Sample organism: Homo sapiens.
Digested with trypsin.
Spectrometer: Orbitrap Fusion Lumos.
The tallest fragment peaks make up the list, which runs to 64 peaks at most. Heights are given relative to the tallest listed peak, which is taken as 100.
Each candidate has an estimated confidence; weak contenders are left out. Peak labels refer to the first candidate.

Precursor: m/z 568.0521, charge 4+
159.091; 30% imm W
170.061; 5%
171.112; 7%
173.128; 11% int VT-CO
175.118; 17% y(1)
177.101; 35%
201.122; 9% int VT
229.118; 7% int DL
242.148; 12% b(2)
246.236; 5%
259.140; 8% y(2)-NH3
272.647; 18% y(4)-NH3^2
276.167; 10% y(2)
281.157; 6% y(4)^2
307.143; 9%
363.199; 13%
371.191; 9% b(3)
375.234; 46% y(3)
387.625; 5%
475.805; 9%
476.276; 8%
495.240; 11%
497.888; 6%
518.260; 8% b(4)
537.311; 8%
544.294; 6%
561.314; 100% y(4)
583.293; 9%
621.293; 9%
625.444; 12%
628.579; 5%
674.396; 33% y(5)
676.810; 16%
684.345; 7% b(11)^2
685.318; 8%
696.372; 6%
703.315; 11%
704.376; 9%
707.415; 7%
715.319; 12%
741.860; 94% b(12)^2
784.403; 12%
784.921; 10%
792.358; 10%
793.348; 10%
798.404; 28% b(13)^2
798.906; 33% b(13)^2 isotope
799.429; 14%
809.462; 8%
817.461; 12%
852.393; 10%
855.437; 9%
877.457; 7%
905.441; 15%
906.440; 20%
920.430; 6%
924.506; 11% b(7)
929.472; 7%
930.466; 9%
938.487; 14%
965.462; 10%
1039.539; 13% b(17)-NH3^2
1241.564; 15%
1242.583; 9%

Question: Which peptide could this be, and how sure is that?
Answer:
1) IQEFIHRPSMQDLLWVTR	secure, 99%